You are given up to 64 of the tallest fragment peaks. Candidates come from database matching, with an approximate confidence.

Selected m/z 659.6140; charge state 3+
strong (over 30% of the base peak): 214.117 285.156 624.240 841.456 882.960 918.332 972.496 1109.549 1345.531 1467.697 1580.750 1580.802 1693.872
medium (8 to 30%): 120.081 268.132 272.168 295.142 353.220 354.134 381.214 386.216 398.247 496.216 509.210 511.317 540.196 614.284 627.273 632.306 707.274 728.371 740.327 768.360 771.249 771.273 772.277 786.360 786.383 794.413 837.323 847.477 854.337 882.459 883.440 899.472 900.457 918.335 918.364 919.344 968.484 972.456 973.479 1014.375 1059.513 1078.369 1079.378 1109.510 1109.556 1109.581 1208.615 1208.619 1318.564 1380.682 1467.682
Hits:
1. APSQTFPGLC[Carbamidomethyl]FM[Oxidation]DSSC[Carbamidomethyl]R, probability 90%
Elemental formula: C82H125N23O28S3
Calculated mass: 1975.8227 Da
Explained intensity: 21%
Cleavages seen: 7 of 16
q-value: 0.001
Identified fragments: 624.240 y5; 1345.531 y11; 509.210 y4; 707.274 y6-CH4SO; 899.472 b9; 771.273 y6; 1014.375 y8-CH4SO; 1059.513 b10; 786.383 b8; 614.284 b6-H2O; 120.081 F immonium; 918.335 y7; 1078.369 y8; 632.306 b6; 768.360 b8-H2O

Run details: For digestion, trypsin was used. Instrument for these spectra: TripleTOF 5600.